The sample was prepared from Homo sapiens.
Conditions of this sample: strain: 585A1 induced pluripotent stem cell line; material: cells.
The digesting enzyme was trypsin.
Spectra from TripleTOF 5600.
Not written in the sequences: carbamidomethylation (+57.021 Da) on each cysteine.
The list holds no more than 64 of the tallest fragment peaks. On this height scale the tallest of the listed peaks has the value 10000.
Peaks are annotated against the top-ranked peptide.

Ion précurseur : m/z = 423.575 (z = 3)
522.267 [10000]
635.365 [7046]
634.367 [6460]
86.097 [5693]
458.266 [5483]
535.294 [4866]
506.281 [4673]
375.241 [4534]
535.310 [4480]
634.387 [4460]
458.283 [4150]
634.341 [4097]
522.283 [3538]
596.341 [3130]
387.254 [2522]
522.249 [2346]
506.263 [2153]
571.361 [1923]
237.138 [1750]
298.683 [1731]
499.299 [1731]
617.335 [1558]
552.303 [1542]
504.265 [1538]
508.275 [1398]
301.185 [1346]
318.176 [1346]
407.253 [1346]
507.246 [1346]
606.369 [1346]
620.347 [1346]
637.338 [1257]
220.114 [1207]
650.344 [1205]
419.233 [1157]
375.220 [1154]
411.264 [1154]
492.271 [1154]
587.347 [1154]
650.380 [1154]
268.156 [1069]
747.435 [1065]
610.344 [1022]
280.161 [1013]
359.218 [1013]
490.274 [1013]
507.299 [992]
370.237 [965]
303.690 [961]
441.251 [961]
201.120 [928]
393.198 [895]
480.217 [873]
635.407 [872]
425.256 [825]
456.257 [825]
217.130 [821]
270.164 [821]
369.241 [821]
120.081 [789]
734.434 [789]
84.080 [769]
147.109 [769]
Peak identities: L/I immonium at 86.097, b2 at 237.138, b5++ at 268.156, y5++ at 318.176, y3 at 375.241, b4 at 407.253, y4-H2O at 504.265, y4 at 522.267, b5 at 535.294, y5-CH4SO at 571.361, b6-NH3 at 617.335, b6 at 634.367, y5 at 635.365, y6 at 734.434
Proposed peptides:
#1 VHIGQVIM[Oxidation]SIR (confident, 99%)
Elemental formula: C55H97N17O15S
Theoretical neutral mass: 1267.7071 Da
Bonds covered: 6 of 10